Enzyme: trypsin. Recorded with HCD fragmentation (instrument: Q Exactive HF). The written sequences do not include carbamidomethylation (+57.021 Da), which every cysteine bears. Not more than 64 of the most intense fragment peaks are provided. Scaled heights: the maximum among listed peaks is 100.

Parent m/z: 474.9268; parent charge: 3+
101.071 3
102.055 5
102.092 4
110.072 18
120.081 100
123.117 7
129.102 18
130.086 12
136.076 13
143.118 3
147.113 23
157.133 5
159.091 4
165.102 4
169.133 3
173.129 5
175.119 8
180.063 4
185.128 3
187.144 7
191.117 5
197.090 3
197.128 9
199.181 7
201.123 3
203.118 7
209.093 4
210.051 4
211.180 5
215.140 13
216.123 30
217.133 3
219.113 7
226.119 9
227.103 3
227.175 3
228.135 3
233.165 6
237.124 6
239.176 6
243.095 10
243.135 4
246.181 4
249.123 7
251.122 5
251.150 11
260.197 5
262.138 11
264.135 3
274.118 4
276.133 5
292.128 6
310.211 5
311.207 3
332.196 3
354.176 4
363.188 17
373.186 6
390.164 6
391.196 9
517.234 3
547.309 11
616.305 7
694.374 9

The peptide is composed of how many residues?
Length: 13 residues.

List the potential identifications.
QYVPGAIFAITDK - 99%

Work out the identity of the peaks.
mz,ion
101.071,a1
120.081,immonium F
129.102,y1-18
130.086,y1-17
136.076,immonium Y
147.113,y1
157.133,int AI-28
169.133,int VP-28
185.128,int AI
187.144,int IT-28
191.117,int FA-28
197.128,int VP
215.140,int IT
219.113,int FA
226.119,int PGA
262.138,y2
264.135,a2
274.118,b2-18
292.128,b2
332.196,int AIF
363.188,y3
373.186,b3-18
391.196,b3
547.309,y5
616.305,b6
694.374,y6

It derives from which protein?
VWFA domain-containing protein (CELE_T19D12.4, O76836, Caenorhabditis elegans), residues 284 to 296.

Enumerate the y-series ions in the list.
y1, y2, y3, y5 and y6.